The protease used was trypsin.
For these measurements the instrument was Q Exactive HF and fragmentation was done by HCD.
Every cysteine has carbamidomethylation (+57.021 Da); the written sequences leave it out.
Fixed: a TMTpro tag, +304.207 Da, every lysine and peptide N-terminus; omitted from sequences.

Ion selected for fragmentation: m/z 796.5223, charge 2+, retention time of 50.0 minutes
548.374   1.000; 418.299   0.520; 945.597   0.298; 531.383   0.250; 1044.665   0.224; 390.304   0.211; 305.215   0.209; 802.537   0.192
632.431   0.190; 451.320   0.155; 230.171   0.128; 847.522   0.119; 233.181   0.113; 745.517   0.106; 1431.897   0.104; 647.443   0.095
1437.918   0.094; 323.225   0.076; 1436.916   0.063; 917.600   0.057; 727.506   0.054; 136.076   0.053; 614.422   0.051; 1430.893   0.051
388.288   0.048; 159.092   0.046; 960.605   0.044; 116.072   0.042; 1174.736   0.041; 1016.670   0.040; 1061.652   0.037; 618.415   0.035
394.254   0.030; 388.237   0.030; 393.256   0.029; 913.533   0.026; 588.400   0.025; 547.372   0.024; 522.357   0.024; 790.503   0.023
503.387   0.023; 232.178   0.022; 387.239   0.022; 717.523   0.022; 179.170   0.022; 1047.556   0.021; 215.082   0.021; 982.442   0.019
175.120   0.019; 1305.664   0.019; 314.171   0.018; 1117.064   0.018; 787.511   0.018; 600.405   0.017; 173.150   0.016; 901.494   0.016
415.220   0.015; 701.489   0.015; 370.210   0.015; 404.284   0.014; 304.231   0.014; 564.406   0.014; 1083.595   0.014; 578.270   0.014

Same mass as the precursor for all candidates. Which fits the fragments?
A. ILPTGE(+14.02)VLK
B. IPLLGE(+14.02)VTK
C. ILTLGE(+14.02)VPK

Choice C, ILTLGE(+14.02)VPK. Number of matched b and y ions: 6 for A, 3 for B and 15 for C.

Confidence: fairly confident, 90%
Fragment matches:
m/z 548.374: y2
m/z 418.299: b1
m/z 945.597: b6
m/z 531.383: b2
m/z 1044.665: b7
m/z 390.304: a1
m/z 305.215: cleaved tag
m/z 802.537: b5
m/z 632.431: b3
m/z 451.320: y1
m/z 847.522: y5
m/z 745.517: b4
m/z 647.443: y3
m/z 917.600: a6
m/z 727.506: b4-H2O
m/z 614.422: b3-H2O
m/z 960.605: y6
m/z 1174.736: y8
m/z 1016.670: a7
m/z 1061.652: y7
m/z 790.503: y4
m/z 503.387: a2
m/z 387.239: y4-NH3^2+
m/z 717.523: a4
m/z 314.171: internal LGE(+14.02)
m/z 787.511: p-H2O^2+
m/z 415.220: internal TLGE(+14.02)